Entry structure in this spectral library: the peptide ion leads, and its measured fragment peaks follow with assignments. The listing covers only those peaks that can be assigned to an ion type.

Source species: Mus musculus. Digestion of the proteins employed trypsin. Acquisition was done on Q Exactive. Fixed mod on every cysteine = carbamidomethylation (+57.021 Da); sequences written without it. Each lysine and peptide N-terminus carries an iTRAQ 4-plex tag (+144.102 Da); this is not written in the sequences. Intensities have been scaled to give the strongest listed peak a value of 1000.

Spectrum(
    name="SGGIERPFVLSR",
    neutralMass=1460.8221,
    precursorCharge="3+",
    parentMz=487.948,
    msms=[(102.055, 54, "E immonium"), (112.087, 114, "R-NH3 immonium"), (145.108, 176, "tag ion"), (158.093, 165, "y1-NH3"), (175.119, 593, "y1"), (204.146, 72, "a1"), (232.141, 75, "b1"), (245.126, 238, "y2-NH3"), (262.151, 82, "y2"), (344.197, 134, "PFV internal"), (346.185, 244, "b3"), (358.209, 79, "y3-NH3"), (372.710, 235, "b6^2"), (375.235, 178, "y3"), (429.253, 82, "y7-NH3^2"), (431.274, 187, "a4"), (437.766, 172, "y7^2"), (459.269, 362, "b4"), (474.304, 268, "y4"), (481.945, 97, "precursor-H2O^3"), (494.771, 200, "b8^2"), (544.305, 214, "b9^2"), (587.341, 69, "y10^2"), (588.311, 181, "b5"), (600.848, 122, "b10^2"), (615.852, 372, "y11^2"), (621.372, 228, "y5"), (644.364, 95, "b11^2"), (700.417, 66, "y6-H2O"), (701.399, 64, "y6-NH3"), (718.425, 1000, "y6"), (727.387, 165, "b6-NH3"), (857.500, 102, "y7-NH3"), (986.543, 164, "y8-NH3")]
)
Match confidence: confident, 99%

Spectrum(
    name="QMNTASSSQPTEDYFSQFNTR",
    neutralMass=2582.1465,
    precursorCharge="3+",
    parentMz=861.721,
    msms=[(120.081, 265, "F immonium"), (136.076, 495, "Y immonium"), (145.108, 1000, "tag ion"), (158.092, 225, "y1-NH3"), (175.119, 929, "y1"), (273.167, 420, "b1"), (346.124, 142, "TED internal"), (390.209, 127, "y3"), (404.208, 162, "b2"), (443.177, 431, "PTED internal"), (518.252, 498, "b3"), (537.279, 252, "y4"), (601.288, 442, "b4-H2O"), (619.299, 605, "b4"), (672.325, 199, "b5-H2O"), (690.337, 531, "b5"), (752.368, 647, "y6"), (759.359, 285, "b6-H2O"), (777.369, 271, "b6"), (846.388, 227, "b7-H2O"), (899.439, 533, "y7"), (933.423, 148, "b8-H2O"), (1061.481, 139, "b9-H2O"), (1062.496, 517, "y8"), (1079.490, 136, "b9"), (1177.533, 232, "y9"), (1306.571, 166, "y10"), (1504.670, 299, "y12")]
)
Match confidence: confident, 99%

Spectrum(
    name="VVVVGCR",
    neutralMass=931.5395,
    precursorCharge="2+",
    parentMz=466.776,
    msms=[(112.087, 103, "R-NH3 immonium"), (133.043, 64, "C(cam) immonium"), (145.108, 1000, "tag ion"), (158.093, 369, "y1-NH3"), (175.119, 852, "y1"), (216.182, 168, "a1"), (244.178, 250, "b1"), (298.212, 141, "VVV internal"), (317.127, 62, "VGC internal"), (318.123, 154, "y2-NH3"), (343.246, 249, "b2"), (375.144, 295, "y3-NH3"), (392.171, 139, "y3"), (414.320, 51, "a3"), (442.315, 206, "b3"), (474.213, 193, "y4-NH3"), (491.240, 262, "y4"), (590.308, 416, "y5"), (689.377, 805, "y6")]
)
Match confidence: confident, 99%

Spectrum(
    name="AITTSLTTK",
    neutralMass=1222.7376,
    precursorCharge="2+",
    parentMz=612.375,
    msms=[(145.108, 518, "tag ion"), (188.151, 78, "a1"), (216.146, 212, "b1"), (291.215, 1000, "y1"), (301.236, 53, "a2"), (329.231, 113, "b2"), (392.264, 176, "y2"), (412.269, 76, "b3-H2O"), (430.282, 38, "b3"), (493.311, 169, "y3"), (600.349, 260, "b5-H2O"), (606.396, 67, "y4"), (693.429, 114, "y5"), (794.476, 110, "y6"), (895.524, 148, "y7"), (1008.608, 70, "y8")]
)
Match confidence: confident, 99%

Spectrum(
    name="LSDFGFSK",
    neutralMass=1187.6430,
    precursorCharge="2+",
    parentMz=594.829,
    msms=[(120.081, 113, "F immonium"), (145.108, 765, "tag ion"), (205.097, 32, "FG internal"), (230.198, 234, "a1"), (235.108, 33, "FS internal"), (258.193, 270, "b1"), (291.215, 632, "y1"), (320.124, 37, "DFG internal"), (345.225, 99, "b2"), (360.236, 72, "y2-H2O"), (378.247, 840, "y2"), (407.156, 53, "SDFG internal"), (442.242, 62, "b3-H2O"), (460.252, 1000, "b3"), (525.316, 297, "y3"), (564.328, 30, "y4-H2O"), (579.326, 105, "a4"), (582.337, 630, "y4"), (585.823, 103, "precursor-H2O^2"), (607.322, 133, "b4"), (664.343, 228, "b5"), (711.396, 55, "y5-H2O"), (729.406, 992, "y5"), (783.416, 97, "a6"), (811.411, 81, "b6"), (844.431, 217, "y6"), (931.457, 658, "y7")]
)
Match confidence: confident, 99%

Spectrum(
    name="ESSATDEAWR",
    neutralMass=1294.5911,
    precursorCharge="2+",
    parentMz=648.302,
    msms=[(145.108, 673, "tag ion"), (158.092, 208, "y1-NH3"), (159.092, 391, "W immonium"), (175.119, 1000, "y1"), (246.157, 511, "a1"), (274.152, 448, "b1"), (344.172, 250, "y2-NH3"), (420.222, 101, "a3"), (430.206, 120, "b3-H2O"), (432.236, 322, "y3"), (448.215, 163, "b3"), (501.241, 132, "b4-H2O"), (519.254, 168, "b4"), (561.278, 819, "y4"), (639.295, 112, "precursor-H2O^2"), (735.328, 390, "b6"), (777.349, 129, "y6"), (848.386, 162, "y7"), (864.369, 237, "b7"), (1022.454, 675, "y9")]
)
Match confidence: confident, 99%